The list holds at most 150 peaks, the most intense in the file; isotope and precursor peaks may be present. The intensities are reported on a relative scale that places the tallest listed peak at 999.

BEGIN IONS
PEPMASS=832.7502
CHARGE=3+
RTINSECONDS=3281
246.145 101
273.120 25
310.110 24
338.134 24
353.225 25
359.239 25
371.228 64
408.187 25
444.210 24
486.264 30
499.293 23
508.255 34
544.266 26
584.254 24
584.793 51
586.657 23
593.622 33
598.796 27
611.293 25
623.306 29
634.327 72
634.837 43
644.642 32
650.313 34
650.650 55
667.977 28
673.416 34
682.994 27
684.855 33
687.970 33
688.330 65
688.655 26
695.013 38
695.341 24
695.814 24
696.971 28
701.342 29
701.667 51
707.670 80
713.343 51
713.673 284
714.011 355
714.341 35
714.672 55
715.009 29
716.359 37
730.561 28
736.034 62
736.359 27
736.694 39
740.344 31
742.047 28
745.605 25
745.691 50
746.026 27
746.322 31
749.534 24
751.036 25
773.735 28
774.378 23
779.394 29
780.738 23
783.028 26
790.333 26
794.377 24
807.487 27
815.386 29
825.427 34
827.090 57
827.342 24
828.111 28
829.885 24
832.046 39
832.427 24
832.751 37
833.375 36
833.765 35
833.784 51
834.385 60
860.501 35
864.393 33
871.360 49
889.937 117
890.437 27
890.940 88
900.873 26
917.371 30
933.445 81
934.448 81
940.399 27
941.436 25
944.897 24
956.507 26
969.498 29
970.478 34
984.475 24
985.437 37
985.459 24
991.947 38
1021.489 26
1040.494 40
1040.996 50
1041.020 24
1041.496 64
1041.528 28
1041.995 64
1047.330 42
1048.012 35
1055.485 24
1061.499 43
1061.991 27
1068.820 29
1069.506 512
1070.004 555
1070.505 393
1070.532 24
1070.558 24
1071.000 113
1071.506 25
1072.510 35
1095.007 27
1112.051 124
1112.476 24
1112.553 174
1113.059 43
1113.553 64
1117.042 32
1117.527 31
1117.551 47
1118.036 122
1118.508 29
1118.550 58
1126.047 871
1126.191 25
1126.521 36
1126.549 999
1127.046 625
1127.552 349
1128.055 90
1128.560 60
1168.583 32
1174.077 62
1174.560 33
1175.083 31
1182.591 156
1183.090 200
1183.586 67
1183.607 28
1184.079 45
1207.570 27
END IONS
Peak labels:
* 1126.549 = b22 2+ M+1
* 1126.047 = b22 2+
* 1127.046 = b22 2+ M+2
* 1070.004 = b21 2+ M+1
* 1069.506 = b21 2+
* 1070.505 = b21 2+ M+2
* 1127.552 = b22 2+ M+3
* 1183.090 = b23 2+ M+1
* 1182.591 = b23 2+
* 889.937 = b17 2+
* 1071.000 = b21 2+ M+3
* 246.145 = y2
* 933.445 = b18 2+
* 634.327 = b12 2+
* 1183.586 = b23 2+ M+2
* 371.228 = b3
* 1174.077 = b23-NH3 2+
* 584.793 = b11 2+
* 1117.551 = b22-H2O 2+ M+1
* 1184.079 = b23 2+ M+3
* 832.751 = prec 3+
* 825.427 = b7
* 684.855 = b13 2+
* 1117.042 = b22-H2O 2+
* 1168.583 = b11
* 1117.527 = b22-NH3 2+
* 969.498 = b9
* 701.342 = y7-NH3
* 890.437 = b17 2+ M+1
* 941.436 = y19-H2O 2+
* 353.225 = b3-H2O
* 273.120 = internal TNG
Peptide call: KIEPELDGSAQVTSHDASTNGLIN [0.90]
Mods: none
Chemical formula: C104H170N30O41
Intensity explained: 54%
Bonds covered: 11 of 23
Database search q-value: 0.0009
From protein: Glucose-6-phosphate isomerase (GPI, P06744)
Location: 524-547
Taxon: Homo sapiens
Neutral mass: 2495.229 Da
Cleavage: one end was not made by the enzyme

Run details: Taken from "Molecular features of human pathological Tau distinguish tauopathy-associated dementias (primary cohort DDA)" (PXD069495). Organism: Homo sapiens. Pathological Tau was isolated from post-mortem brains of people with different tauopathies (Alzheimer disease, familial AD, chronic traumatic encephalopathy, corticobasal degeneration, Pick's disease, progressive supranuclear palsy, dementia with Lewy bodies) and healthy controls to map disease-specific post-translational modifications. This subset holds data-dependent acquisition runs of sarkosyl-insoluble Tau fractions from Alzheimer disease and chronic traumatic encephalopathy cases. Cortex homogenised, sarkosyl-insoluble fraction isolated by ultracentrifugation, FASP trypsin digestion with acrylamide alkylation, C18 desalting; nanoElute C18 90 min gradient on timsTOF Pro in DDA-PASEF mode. enzyme=trypsin. Spectra from timsTOF Pro.